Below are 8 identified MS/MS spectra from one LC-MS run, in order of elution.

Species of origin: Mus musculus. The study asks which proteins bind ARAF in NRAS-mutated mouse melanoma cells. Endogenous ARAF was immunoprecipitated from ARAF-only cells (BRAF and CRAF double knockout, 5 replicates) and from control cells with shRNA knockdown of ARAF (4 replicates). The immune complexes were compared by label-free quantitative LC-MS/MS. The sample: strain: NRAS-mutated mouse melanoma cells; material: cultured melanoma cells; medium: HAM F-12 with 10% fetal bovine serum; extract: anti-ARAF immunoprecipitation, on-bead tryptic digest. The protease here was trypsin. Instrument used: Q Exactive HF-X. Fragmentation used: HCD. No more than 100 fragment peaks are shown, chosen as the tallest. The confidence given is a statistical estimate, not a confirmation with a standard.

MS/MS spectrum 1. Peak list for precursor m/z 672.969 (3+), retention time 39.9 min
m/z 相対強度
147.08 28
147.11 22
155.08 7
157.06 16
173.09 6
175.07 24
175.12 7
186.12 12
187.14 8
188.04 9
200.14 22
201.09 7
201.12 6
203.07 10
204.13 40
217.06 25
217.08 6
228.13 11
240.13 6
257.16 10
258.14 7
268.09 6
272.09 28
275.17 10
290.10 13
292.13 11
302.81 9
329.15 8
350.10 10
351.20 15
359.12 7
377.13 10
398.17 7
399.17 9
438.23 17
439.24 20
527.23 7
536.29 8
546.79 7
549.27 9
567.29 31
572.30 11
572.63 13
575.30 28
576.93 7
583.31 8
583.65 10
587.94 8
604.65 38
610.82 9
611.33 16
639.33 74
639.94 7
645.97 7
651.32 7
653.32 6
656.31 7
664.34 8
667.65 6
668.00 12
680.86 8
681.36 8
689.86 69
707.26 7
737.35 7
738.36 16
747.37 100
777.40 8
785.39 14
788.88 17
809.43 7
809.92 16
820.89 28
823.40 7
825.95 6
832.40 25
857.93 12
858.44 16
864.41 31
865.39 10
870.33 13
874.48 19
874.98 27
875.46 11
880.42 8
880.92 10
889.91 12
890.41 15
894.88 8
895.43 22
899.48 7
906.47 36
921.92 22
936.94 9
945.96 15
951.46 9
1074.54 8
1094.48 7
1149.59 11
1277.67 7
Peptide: SSDSM[+15.9949]DTGAGSIREAGGAFGK (firm)
Backbone bonds with an ion: 14 of 20 | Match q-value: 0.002 | Source protein: ATPase inhibitor, mitochondrial (Atp5if1, O35143) | Location: 29-49
Annotated peaks: y16^2 at 747.37 | y14^2 at 639.33 | y15^2 at 689.86 | y2 at 204.13 | y18^2 at 864.41 | b3-H2O at 272.09 | y12^2 at 575.30 | y17^2 at 820.89 | a2 at 147.08 | y18-CH4SO^2 at 832.40 | b2 at 175.07 | y19^2 at 921.92 | y1 at 147.11 | y16-H2O^2 at 738.36 | b2-H2O at 157.06 | y3 at 351.20 | y19-CH4SO^2 M+1 at 890.41 | b3 at 290.10 | y2-H2O at 186.12 | y19-CH4SO^2 at 889.91 | y12 at 1149.59 | internal DSM[+15.9949] at 350.10 | internal SD at 203.07 | b4 at 377.13 | y13^2 at 610.82 | y15-H2O^2 M+1 at 681.36 | y15-H2O^2 at 680.86 | y6 at 536.29 | internal GSI at 258.14 | b4-H2O at 359.12 | y11^2 at 546.79 | internal EA at 201.09 | y14 at 1277.67 | y5^2 at 240.13 | internal SI at 201.12 | internal DT at 217.08 | internal EA-CO at 173.09

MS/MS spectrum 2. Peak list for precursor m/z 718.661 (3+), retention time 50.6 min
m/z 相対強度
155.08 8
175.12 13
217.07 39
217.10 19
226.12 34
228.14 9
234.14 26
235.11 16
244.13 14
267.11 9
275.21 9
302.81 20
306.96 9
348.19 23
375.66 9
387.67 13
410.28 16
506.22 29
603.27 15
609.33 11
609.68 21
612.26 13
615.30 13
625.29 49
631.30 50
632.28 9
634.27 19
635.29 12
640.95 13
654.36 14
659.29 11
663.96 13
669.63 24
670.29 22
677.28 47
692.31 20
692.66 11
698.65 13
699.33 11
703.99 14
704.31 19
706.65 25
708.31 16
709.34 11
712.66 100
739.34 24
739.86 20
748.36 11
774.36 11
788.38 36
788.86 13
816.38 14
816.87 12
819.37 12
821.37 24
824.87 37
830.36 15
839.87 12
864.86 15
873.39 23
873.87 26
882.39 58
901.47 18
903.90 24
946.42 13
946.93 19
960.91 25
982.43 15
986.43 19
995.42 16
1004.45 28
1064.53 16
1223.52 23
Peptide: FDKDGNPLPPLETNTENSK and a calcium ion in place of two protons (+37.947 Da), position not fixed by the fragments (good)
Source protein: BC005685 protein (BC005685, Q99J11) | Location: 384-402
Annotated peaks: precursor-H2O^3 at 712.66 | y16^2 at 882.39 | y17^3 at 631.30 | b6 at 677.28 | y15^2 at 824.87 | b4 at 506.22 | y16-NH3^2 at 873.87 | y2 at 234.14 | b17^2 at 960.91 | y18^3 at 669.63 | y13^2 at 739.34 | b16^2 at 903.90 | y3 at 348.19 | y16-H2O^2 at 873.39 | y6 at 692.31 | y11^2 at 634.27 | y17^2 M+1 at 946.93 | b18-H2O^2 at 995.42 | a2 at 235.11 | b15-H2O^2 at 830.36 | internal DK at 244.13 | y17^2 at 946.42 | b7^2 at 387.67

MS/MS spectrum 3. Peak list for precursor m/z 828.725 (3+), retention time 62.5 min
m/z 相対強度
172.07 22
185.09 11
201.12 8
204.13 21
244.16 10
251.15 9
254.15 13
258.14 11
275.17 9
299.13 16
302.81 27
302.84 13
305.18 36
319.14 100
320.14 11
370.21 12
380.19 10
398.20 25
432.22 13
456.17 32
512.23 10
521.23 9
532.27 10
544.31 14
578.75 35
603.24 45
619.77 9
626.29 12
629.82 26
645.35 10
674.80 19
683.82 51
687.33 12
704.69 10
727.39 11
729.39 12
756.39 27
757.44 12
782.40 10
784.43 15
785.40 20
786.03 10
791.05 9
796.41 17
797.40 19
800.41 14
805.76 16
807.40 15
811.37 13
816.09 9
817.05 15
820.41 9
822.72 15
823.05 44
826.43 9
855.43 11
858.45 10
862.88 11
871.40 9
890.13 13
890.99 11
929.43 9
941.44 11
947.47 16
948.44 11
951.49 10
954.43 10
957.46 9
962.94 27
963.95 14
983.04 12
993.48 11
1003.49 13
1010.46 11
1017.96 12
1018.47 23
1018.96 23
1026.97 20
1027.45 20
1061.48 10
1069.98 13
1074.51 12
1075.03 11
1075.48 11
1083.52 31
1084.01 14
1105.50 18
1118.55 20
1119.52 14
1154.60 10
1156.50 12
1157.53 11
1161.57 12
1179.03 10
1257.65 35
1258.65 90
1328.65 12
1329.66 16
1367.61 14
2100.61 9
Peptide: NGFIQSLKDDPSQSANVLGEAQK + a calcium ion in place of two protons (+37.947 Da) (site open) (good)
Source protein: Immunoglobulin G-binding protein A (spa, P38507) | Location: 62-84
Annotated peaks: b3 at 319.14 | precursor-NH3^3 at 823.05 | b10^2 at 578.75 | y20^2 at 1083.52 | y18^2 at 962.94 | y19-NH3^2 at 1018.47 | b2 at 172.07 | y19^2 at 1026.97 | b21^2 at 1105.50 | y13 M+1 at 1329.66 | precursor-H2O^3 at 822.72 | b4 at 432.22 | b20^2 at 1069.98 | b10 at 1156.50 | y20-H2O^2 at 1074.51 | y19-H2O^2 at 1017.96 | y13 at 1328.65 | y20-NH3^2 at 1075.03 | y7-NH3 at 727.39 | y16^2 at 862.88 | y2-NH3 at 258.14 | y6 at 645.35 | y18-NH3^2 at 954.43 | y8 at 858.45 | b20-NH3^2 at 1061.48 | y5 at 532.27 | b9-H2O^2 at 512.23 | b9^2 at 521.23 | y2 at 275.17

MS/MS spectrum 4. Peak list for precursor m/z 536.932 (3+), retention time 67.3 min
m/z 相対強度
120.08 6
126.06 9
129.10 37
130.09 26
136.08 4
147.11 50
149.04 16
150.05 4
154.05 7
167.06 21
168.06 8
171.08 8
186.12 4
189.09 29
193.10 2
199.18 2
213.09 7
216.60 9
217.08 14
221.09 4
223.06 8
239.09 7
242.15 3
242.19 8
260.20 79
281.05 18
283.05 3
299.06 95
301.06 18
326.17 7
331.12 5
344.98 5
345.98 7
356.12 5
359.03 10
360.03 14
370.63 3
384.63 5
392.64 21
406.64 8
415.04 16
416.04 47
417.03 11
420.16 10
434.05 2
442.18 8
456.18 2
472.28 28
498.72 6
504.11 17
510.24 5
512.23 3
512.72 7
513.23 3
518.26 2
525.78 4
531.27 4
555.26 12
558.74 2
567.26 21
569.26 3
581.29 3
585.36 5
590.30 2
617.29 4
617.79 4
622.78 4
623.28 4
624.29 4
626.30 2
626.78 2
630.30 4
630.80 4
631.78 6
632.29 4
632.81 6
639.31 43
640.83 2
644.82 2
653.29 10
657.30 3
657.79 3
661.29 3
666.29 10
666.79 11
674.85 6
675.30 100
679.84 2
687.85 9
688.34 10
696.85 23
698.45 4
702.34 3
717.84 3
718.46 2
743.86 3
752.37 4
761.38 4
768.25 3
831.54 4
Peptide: SENVENTVIIPDIK and a calcium ion in place of two protons (+37.947 Da), position not fixed by the fragments (good)
Source protein: E3 ubiquitin-protein ligase MYCBP2 (Mycbp2, Q7TPH6) | Location: 127-140
Annotated peaks: y2 at 260.20 | y1 at 147.11 | y1-H2O at 129.10 | a2 at 189.09 | y4 at 472.28 | y1-NH3 at 130.09 | y12^2 at 696.85 | b2 at 217.08 | y12-NH3^2 at 688.34 | y12-H2O^2 at 687.85 | y2-H2O at 242.19 | internal IPD at 326.17 | b3 at 331.12 | y5 at 585.36 | y13^2 at 761.38 | y6 at 698.45 | y13-H2O^2 at 752.37 | y10-H2O^2 at 581.29 | y10^2 at 590.30

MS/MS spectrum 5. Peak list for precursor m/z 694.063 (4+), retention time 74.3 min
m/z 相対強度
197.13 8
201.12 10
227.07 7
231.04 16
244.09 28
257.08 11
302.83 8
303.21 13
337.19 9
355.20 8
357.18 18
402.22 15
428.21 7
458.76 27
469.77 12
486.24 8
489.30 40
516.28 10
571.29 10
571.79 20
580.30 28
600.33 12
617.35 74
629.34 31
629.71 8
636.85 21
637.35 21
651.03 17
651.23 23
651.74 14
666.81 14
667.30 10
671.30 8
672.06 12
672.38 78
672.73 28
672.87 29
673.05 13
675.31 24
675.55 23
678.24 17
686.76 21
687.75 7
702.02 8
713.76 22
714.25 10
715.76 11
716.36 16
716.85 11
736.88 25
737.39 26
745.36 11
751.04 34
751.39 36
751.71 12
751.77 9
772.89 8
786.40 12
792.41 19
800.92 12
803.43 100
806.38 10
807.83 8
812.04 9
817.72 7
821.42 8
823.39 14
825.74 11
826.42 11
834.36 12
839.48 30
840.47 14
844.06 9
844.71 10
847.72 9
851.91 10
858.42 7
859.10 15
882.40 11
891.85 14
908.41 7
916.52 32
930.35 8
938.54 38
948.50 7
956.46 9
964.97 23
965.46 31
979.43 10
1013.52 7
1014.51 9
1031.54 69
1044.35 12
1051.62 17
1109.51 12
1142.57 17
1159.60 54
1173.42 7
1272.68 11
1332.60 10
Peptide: NC[+305.0682]FRMTDQEAIQDLWQWRK (good)
Backbone bonds with an ion: 14 of 18 | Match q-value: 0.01 | Source protein: Nucleophosmin (Npm1, Q61937) | Location: 272-290
Annotated peaks: y5 at 803.43 | y4 at 617.35 | y7 at 1031.54 | y8 at 1159.60 | y3 at 489.30 | y17^3 at 751.04 | y6 at 916.52 | y15-H2O^2 at 965.46 | internal DQ at 244.09 | y8^2 at 580.30 | y6^2 at 458.76 | y11^2 M+1 at 737.39 | y11^2 at 736.88 | b8^2 at 651.23 | y9^2 M+1 at 637.35 | y9^2 at 636.85 | y8-NH3^2 at 571.79 | y12-NH3^2 at 792.41 | internal IQD at 357.18 | y8-NH3 at 1142.57 | y5^2 at 402.22 | y2 at 303.21 | y12^2 at 800.92 | y4-NH3 at 600.33 | y5-NH3 at 786.40 | b9^2 at 715.76 | y9 at 1272.68 | y7^2 at 516.28 | y8-H2O^2 at 571.29 | y7-NH3 at 1014.51 | b11^2 at 807.83 | y16^3 at 702.02 | b7 at 1173.42 | internal AIQD at 428.21 | y13^2 at 858.42 | y7-H2O at 1013.52

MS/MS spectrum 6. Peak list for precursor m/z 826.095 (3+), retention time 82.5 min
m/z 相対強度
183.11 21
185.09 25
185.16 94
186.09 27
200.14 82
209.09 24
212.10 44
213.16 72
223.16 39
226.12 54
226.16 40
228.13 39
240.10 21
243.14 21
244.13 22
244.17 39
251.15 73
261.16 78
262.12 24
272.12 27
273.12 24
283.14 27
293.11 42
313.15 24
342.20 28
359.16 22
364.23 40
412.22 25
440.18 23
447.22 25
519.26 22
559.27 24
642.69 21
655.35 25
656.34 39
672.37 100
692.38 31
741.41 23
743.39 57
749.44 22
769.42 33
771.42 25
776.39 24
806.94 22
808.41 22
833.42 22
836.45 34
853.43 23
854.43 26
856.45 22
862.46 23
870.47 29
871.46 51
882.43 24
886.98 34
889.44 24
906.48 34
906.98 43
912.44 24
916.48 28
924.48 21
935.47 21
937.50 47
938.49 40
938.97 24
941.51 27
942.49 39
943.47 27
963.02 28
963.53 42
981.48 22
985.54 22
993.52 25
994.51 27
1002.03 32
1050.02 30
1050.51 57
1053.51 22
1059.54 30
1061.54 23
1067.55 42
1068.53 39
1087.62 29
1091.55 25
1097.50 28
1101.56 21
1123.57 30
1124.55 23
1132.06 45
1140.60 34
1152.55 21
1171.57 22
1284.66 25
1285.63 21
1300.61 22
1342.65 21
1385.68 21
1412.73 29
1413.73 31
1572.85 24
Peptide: VLEMETTVEDLQWDIEKLRK via the M+1 peak (good)
Backbone bonds with an ion: 8 of 19 | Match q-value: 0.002 | Source protein: E3 ubiquitin-protein ligase BRE1B (Rnf40, Q3U319) | Location: 272-291
Annotated peaks: a2 at 185.16 | y3-NH3^2 at 200.14 | b2 at 213.16 | y15^2 at 937.50 | y18^2 at 1132.06 | y17^2 at 1067.55 | y13^2 at 836.45 | y14^2 at 886.98 | y16^2 at 1002.03 | y18-NH3^2 at 1123.57 | y8 at 1087.62 | b3 at 342.20 | y16-NH3^2 at 993.52 | y12 at 1572.85

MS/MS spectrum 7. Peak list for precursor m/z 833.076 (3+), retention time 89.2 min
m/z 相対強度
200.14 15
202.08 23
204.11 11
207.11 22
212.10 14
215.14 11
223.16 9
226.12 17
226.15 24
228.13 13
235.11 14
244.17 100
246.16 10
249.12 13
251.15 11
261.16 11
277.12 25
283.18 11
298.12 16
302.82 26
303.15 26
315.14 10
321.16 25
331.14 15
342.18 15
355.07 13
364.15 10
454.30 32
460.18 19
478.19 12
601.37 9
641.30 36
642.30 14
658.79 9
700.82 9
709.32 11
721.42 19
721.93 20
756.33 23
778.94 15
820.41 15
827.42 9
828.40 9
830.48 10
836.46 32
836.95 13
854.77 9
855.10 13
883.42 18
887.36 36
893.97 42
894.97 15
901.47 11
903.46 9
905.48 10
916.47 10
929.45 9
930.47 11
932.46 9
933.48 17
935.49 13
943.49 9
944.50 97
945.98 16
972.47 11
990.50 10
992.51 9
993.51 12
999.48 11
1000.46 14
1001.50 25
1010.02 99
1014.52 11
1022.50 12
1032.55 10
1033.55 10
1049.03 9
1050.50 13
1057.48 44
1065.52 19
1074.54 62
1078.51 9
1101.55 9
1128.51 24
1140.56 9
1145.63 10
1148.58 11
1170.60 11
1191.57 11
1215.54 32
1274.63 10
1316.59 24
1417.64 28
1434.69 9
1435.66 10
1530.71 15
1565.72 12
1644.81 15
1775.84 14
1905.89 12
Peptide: GGSFEMTDDDSAIRALTQFPLPK via the M+1 peak (firm)
Backbone bonds with an ion: 12 of 22 | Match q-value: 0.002
Annotated peaks: y2 at 244.17 | y18^2 at 1010.02 | y17^2 at 944.50 | y19^2 at 1074.54 | y16^2 at 893.97 | y15^2 at 836.46 | y4 at 454.30 | y18-NH3^2 at 1001.50 | y2-H2O at 226.15 | b3 at 202.08 | y13^2 M+1 at 721.93 | b5-H2O at 460.18 | y13^2 at 721.42 | b4-H2O at 331.14 | y14^2 at 778.94 | y17-H2O^2 at 935.49 | b5 at 478.19 | internal SFE at 364.15 | y7 at 830.48 | y5 at 601.37

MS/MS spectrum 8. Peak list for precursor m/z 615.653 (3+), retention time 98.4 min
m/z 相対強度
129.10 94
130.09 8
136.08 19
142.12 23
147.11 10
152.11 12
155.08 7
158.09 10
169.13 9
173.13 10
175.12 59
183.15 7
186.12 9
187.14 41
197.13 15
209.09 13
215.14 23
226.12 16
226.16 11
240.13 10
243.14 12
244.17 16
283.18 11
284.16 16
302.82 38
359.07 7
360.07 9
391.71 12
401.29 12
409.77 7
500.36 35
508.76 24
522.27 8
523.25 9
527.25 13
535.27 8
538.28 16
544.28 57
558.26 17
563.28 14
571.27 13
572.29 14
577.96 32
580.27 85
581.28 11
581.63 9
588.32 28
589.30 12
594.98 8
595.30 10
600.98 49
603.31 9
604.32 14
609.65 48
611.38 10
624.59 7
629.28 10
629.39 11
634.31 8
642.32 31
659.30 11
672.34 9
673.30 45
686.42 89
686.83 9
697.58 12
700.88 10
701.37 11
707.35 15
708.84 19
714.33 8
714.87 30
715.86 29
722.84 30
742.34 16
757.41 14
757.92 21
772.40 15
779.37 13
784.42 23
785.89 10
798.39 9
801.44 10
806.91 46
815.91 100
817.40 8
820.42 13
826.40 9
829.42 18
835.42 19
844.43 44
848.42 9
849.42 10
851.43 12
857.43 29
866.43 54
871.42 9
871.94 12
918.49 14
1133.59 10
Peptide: LTSLFPIAYDGEVLLR and a calcium ion in place of two protons (+37.947 Da), position not fixed by the fragments (good)
Source protein: E3 ubiquitin-protein ligase MYCBP2 (Mycbp2, Q7TPH6) | Location: 1599-1614
Annotated peaks: y14^2 at 815.91 | y6 at 686.42 | y1 at 175.12 | y14^3 at 544.28 | y15^2 at 866.43 | precursor-H2O^3 at 609.65 | y14-H2O^2 at 806.91 | a2 at 187.14 | y4 at 500.36 | y15^3 at 577.96 | y11^2 at 642.32 | y12^2 at 715.86 | y15-H2O^2 at 857.43 | b2 at 215.14 | immonium Y at 136.08 | b3-H2O at 284.16 | b2-H2O at 197.13 | y12-NH3^2 at 707.35 | y13^2 at 772.40 | y3 at 401.29 | y5 at 629.39 | y1-NH3 at 158.09 | y5-H2O at 611.38